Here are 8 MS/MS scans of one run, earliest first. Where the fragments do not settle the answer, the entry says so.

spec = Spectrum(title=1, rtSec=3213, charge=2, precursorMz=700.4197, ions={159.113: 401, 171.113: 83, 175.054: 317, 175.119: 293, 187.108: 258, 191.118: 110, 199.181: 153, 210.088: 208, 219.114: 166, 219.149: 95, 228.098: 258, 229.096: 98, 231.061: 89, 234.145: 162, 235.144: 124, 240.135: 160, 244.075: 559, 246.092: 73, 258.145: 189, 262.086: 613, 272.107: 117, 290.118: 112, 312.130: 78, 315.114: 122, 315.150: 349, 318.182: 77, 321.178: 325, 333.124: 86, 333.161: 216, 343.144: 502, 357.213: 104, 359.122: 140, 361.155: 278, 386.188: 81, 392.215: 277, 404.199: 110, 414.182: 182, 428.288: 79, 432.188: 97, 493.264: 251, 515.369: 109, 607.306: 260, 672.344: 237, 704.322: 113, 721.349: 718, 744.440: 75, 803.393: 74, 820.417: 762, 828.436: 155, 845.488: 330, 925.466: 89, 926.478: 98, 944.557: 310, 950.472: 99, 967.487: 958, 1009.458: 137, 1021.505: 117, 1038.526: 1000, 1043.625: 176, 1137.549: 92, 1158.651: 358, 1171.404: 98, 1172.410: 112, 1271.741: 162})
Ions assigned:
  175.119 y1+
  357.213 b3+
  515.369 y4+
  744.440 y6+
  845.488 y7+
  944.557 y8+
  1043.625 y9+
  1158.651 y10+
  1271.741 y11+
First choice: KLDVVTNDVLKR
Match confidence: 0.90

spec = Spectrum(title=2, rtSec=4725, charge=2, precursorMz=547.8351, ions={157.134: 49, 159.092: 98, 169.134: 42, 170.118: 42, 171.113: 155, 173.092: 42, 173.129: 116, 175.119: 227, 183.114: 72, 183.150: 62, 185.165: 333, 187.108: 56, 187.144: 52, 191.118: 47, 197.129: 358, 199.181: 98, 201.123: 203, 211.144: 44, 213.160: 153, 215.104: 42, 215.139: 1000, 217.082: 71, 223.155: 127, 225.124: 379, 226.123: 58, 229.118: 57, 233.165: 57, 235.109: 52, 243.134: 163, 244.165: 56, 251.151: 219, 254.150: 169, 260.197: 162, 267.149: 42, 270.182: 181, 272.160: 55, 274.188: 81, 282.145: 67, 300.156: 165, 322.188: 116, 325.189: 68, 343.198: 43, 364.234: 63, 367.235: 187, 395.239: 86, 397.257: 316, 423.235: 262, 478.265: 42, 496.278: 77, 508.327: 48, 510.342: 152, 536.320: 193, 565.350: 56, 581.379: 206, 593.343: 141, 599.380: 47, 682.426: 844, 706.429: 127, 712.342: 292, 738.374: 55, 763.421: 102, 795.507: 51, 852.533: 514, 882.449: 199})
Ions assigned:
  171.113 internal LG
  173.092 internal TA
  215.139 a2+
  223.155 internal IH-CO
  225.124 b2-H2O+
  243.134 b2+
  251.151 internal IH
  260.197 y2+
  272.160 a3+
  282.145 b3-H2O+
  300.156 b3+
  322.188 internal AIH
  343.198 internal GITA
  364.234 internal IHI
  397.257 y3+
  423.235 internal TAIH
  496.278 b5-H2O+
  510.342 y4+
  581.379 y5+
  682.426 y6+
  795.507 y7+
  852.533 y8+
First choice: ELGITAIHIK
Match confidence: 0.50
Competing matches: ELGITALHIK 0.50
I/L variants: identical fragment masses.

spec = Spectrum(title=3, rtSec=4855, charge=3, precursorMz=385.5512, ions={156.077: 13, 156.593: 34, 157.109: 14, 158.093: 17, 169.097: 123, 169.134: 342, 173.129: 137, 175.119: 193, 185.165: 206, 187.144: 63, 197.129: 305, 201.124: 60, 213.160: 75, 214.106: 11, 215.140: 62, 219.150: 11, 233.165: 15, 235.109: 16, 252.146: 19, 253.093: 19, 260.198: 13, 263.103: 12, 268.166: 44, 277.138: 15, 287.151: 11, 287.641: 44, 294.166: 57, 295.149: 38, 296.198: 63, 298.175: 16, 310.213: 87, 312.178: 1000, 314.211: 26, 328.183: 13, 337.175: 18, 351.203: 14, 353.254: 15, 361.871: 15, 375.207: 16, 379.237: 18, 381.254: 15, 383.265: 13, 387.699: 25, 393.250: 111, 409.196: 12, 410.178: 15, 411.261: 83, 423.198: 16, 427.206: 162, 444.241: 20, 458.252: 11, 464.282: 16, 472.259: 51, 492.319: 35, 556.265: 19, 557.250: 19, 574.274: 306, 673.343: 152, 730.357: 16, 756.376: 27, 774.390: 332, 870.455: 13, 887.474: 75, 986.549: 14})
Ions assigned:
  156.593 y2++
  157.109 y1-H2O+
  158.093 y1-NH3+
  169.097 b2+
  169.134 internal PV-CO
  173.129 internal TV-CO
  175.119 y1+
  185.165 internal VI-CO
  187.144 internal IT-CO
  197.129 internal PV
  201.124 internal TV
  213.160 internal VI
  214.106 y3++
  215.140 internal IT
  235.109 internal FD-CO
  253.093 internal DH
  263.103 internal FD
  268.166 b3+
  287.641 y4++
  294.166 y2-H2O+
  295.149 y2-NH3+
  296.198 internal VIT-H2O
  310.213 internal PVI
  312.178 y2+
  314.211 internal VIT
  337.175 y5++
  353.254 a4+
  361.871 y9+++
  381.254 b4+
  387.699 y6++
  409.196 y3-H2O+
  410.178 y3-NH3+
  411.261 internal PVIT
  427.206 y3+
  444.241 y7++
  556.265 y4-H2O+
  557.250 y4-NH3+
  574.274 y4+
  673.343 y5+
  756.376 y6-H2O+
  774.390 y6+
  870.455 y7-NH3+
  887.474 y7+
  986.549 y8+
First choice: APVITVFDHR
Match confidence: 0.99

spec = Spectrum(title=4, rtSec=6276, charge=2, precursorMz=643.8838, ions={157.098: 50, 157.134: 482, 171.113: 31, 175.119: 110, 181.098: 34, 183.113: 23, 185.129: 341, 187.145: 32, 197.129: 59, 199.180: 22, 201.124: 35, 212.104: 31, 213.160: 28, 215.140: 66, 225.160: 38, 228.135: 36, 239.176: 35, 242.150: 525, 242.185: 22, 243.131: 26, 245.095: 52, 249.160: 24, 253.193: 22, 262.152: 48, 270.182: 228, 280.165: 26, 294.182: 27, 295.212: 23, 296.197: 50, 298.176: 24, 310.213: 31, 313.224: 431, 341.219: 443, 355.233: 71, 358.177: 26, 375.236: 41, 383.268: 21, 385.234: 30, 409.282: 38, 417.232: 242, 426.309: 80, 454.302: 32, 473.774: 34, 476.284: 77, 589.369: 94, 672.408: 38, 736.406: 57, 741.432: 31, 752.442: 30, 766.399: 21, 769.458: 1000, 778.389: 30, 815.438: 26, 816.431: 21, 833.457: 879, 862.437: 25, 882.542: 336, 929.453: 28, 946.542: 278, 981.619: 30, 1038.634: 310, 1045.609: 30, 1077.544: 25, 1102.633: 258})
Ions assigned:
  157.098 internal GV
  157.134 a2+
  171.113 internal LG
  175.119 y1+
  183.113 internal IS-H2O
  185.129 b2+
  187.145 internal LT-CO
  197.129 internal LT-H2O
  201.124 internal IS
  213.160 internal VL
  215.140 internal LT
  242.150 b3+
  245.095 internal PM[Oxidation]
  262.152 y2+
  270.182 internal LGV
  310.213 internal VLP
  313.224 a4+
  341.219 b4+
  375.236 y3+
  383.268 internal LGVL
  385.234 y7-CH4SO++
  417.232 y7++
  426.309 a5+
  454.302 b5+
  473.774 y8++
  476.284 y4+
  589.369 y5+
  672.408 y6-CH4SO+
  736.406 y6+
  769.458 y7-CH4SO+
  816.431 y7-NH3+
  833.457 y7+
  882.542 y8-CH4SO+
  946.542 y8+
  1038.634 y10-CH4SO+
  1045.609 y9+
  1102.633 y10+
First choice: ALGVLPM[Oxidation]LTISR
Match confidence: 0.99

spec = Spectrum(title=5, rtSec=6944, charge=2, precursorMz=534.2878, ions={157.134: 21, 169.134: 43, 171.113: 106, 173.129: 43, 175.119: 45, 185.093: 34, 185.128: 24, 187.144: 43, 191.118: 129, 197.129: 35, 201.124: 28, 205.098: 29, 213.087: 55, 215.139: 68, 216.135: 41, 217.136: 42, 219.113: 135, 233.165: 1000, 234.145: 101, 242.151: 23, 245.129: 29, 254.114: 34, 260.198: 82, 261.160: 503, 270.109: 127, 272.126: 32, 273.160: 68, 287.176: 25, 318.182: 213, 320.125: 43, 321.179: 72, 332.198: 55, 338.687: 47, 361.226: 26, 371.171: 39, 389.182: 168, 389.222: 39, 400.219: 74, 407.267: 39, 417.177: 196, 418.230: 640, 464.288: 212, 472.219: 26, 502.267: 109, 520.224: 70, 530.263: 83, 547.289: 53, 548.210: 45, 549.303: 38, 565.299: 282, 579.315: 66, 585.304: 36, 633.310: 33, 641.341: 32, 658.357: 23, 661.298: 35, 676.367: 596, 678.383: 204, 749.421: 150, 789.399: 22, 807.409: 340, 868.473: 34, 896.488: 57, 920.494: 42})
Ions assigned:
  185.093 internal PD-CO
  205.098 internal GF
  213.087 internal PD
  233.165 a2+
  260.198 y2+
  261.160 b2+
  270.109 internal PDG
  318.182 internal GFL
  320.125 internal DGF
  338.687 y6++
  407.267 y3+
  417.177 internal PDGF
  464.288 y4+
  530.263 internal PDGFL
  579.315 y5+
  633.310 a6+
  658.357 y6-H2O+
  661.298 b6+
  676.367 y6+
  789.399 y7-H2O+
  807.409 y7+
  920.494 y8+
First choice: FLMPDGFLK
Match confidence: 0.99

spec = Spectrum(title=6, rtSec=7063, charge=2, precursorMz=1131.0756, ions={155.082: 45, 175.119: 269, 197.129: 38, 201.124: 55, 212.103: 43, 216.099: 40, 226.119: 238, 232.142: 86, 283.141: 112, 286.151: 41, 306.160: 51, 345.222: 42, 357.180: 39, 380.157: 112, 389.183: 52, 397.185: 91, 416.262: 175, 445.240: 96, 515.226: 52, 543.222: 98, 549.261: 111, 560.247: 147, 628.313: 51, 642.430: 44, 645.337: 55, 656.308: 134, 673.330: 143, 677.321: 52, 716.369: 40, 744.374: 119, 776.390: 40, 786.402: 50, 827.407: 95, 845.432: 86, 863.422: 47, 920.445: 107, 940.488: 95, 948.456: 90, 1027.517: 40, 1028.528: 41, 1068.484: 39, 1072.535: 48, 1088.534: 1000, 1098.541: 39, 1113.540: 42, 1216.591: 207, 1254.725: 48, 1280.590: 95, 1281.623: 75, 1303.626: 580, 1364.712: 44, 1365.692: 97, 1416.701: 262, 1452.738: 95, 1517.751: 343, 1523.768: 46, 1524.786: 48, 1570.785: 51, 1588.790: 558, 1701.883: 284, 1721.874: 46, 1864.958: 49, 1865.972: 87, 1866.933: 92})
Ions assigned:
  155.082 internal GP
  175.119 y1+
  201.124 internal LS
  212.103 internal GGP
  216.099 internal SQ
  226.119 internal PQ
  283.141 internal GPQ
  306.160 y2+
  380.157 b5-NH3+
  389.183 internal PQY
  397.185 b5+
  543.222 b6-NH3+
  549.261 y4+
  560.247 b6+
  645.337 a7+
  656.308 b7-NH3+
  673.330 b7+
  677.321 y5+
  744.374 b8+
  776.390 y6+
  827.407 b9-H2O+
  863.422 y7+
  920.445 y8+
  940.488 b10-H2O+
  1027.517 b11-H2O+
  1028.528 b11-H2O+ 13C
  1088.534 y10+
  1216.591 y11+
  1303.626 y12+
  1416.701 y13+
  1517.751 y14+
  1570.785 y15-H2O+
  1588.790 y15+
  1701.883 y16+
  1864.958 y17+
  1865.972 y17+ 13C
First choice: GGGPQYLATLSQPAGSVQGWMR
Match confidence: 0.99

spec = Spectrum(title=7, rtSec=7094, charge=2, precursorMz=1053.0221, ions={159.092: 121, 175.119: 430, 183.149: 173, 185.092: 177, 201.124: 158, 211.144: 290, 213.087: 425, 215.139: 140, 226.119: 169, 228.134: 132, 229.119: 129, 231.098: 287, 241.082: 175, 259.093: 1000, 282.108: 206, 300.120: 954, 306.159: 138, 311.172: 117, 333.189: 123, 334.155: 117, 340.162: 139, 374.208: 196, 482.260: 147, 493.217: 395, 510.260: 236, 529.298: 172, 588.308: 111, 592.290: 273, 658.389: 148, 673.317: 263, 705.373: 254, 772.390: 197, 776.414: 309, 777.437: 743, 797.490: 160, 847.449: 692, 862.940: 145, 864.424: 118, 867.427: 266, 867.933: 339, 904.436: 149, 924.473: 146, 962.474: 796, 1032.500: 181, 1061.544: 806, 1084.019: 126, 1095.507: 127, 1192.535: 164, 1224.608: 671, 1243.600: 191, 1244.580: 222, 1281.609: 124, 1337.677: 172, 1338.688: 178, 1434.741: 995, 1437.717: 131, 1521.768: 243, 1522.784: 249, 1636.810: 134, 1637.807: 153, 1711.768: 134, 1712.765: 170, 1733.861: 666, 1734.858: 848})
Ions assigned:
  175.119 y1+
  183.149 internal IP-CO
  185.092 internal SP
  211.144 internal IP
  213.087 internal PD
  231.098 a2+
  241.082 b2-H2O+
  259.093 b2+
  282.108 internal PDS-H2O
  300.120 internal PDS
  333.189 y3+
  374.208 internal PLY
  493.217 y4+
  510.260 internal PDSPL
  588.308 internal PLYVD
  592.290 y5+
  673.317 internal PDSPLY
  705.373 y6+
  776.414 y7+
  847.449 y8+
  867.427 y16++
  867.933 y16++ 13C
  962.474 y9+
  1061.544 y10+
  1224.608 y11+
  1434.741 y13+
  1521.768 y14+
  1522.784 y14+ 13C
  1636.810 y15+
  1637.807 y15+ 13C
  1733.861 y16+
  1734.858 y16+ 13C
First choice: EEIPDSPLYVDAALVC[Carbamidomethyl]TGR
Match confidence: 0.99

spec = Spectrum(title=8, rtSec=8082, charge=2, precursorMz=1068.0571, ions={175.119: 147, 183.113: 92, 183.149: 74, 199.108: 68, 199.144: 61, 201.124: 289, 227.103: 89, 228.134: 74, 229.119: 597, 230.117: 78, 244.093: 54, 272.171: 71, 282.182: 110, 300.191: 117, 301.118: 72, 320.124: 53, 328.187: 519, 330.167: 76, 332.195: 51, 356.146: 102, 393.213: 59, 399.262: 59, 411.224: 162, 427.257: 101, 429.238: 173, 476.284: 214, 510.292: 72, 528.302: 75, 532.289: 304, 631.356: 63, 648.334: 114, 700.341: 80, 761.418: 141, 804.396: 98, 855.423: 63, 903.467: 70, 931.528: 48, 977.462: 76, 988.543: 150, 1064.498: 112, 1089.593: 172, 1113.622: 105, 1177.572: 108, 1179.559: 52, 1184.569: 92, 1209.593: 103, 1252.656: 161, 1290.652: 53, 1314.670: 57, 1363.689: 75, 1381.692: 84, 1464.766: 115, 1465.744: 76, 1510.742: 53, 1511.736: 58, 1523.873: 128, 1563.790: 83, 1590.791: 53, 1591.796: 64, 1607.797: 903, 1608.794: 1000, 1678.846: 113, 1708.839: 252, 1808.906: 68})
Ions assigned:
  175.119 y1+
  199.108 internal TP
  199.144 internal VV
  201.124 a2+
  227.103 internal PE
  228.134 internal GGI
  229.119 b2+
  300.191 a3+
  328.187 b3+
  330.167 internal DLT
  356.146 internal PEE
  399.262 a4+
  427.257 b4+
  429.238 internal EVVT
  476.284 y4+
  510.292 b5-H2O+
  528.302 b5+
  648.334 y6+
  761.418 y7+
  804.396 y15++
  931.528 y9+
  988.543 y10+
  1089.593 y11+
  1252.656 y12+
  1363.689 y13-H2O+
  1381.692 y13+
  1510.742 y14+
  1511.736 y14+ 13C
  1607.797 y15+
  1608.794 y15+ 13C
  1708.839 y16+
First choice: VEVVTPEEYTGGIIGDLTSR
Match confidence: 0.99

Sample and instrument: enzyme=trypsin. Spectrometer: Q Exactive.